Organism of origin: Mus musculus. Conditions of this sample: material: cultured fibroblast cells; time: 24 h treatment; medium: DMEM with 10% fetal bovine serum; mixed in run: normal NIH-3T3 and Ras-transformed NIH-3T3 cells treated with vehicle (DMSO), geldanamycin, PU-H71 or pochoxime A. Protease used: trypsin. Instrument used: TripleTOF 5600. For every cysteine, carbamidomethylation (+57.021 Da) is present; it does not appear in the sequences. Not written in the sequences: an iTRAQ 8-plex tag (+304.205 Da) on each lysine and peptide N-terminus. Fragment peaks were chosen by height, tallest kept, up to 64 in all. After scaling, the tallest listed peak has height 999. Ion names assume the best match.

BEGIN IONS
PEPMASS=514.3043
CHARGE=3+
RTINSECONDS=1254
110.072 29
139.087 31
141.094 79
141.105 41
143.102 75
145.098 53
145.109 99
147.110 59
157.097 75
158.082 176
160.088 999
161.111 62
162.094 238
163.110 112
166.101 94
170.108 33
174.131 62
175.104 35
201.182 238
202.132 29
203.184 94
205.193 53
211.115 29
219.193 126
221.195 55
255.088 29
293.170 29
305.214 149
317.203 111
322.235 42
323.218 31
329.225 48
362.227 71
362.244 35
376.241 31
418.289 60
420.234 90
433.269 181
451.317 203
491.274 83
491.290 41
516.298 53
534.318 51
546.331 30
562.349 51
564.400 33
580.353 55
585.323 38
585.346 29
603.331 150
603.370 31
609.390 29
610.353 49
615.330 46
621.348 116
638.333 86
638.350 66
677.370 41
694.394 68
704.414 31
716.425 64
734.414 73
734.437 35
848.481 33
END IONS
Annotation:
* 451.317 = y1 +K
* 580.353 = y2 +E
* 694.394 = y3 +N
* 433.269 = b1 +Q
* 534.318 = b2 +T
* 621.348 = b3 +S
* 734.437 = b4 +L
* 562.349 = y2-H2O
* 677.370 = y3-NH3
* 516.298 = b2-H2O
* 603.331 = b3-H2O
* 716.425 = b4-H2O
* 305.214 = tag ion
Suggested sequence: QTSLLNEK
Confidence in the match: almost certain, 99%
PTMs: only the fixed ones; Theoretical neutral mass: 1539.9082 Da; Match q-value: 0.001; Protein: Myoferlin (Myof, Q69ZN7); Organism: Mus musculus; Residues whose order the peaks leave open: none